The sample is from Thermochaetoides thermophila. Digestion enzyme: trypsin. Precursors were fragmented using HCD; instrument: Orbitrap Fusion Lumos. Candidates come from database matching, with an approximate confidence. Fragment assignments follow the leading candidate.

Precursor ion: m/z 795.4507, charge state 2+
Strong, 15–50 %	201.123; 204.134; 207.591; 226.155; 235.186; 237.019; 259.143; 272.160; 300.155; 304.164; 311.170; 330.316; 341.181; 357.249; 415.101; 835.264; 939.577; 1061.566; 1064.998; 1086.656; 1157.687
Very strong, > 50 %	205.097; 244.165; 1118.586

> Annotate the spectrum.
244.165 y2
357.249 y3
939.577 y9
1086.656 y10
1157.687 y11
205.097 b2
304.164 b3
226.155 y2-H2O
300.155 int(VEA)

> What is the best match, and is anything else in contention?
FGVEAFADALLVIPK (99%)

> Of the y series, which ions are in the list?
y2, y3, y9, y10 and y11.

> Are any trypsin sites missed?
No missed sites.

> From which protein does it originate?
T-complex protein 1 subunit zeta (CTHT_0019120, G0S2Z9, Chaetomium thermophilum), residues 438 to 452.